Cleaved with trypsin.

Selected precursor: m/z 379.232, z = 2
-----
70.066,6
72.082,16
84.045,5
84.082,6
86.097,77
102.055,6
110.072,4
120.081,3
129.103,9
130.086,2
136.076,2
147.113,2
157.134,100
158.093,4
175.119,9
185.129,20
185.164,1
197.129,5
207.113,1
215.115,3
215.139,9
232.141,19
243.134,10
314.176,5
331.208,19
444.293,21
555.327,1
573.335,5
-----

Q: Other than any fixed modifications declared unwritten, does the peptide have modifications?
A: No.

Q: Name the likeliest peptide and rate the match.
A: ALELVGR
How sure: 0.98
Competing matches: n/a

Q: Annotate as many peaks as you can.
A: 72.082: immonium V, 84.045: immonium E-H2O, 86.097: immonium L/I, 102.055: immonium E, 157.134: a2, 158.093: y1-NH3, 175.119: y1, 185.129: b2, 215.115: y2-NH3, 215.139: int. LE-CO, 232.141: y2, 243.134: int. LE, 331.208: y3, 444.293: y4, 555.327: y5-H2O, 573.335: y5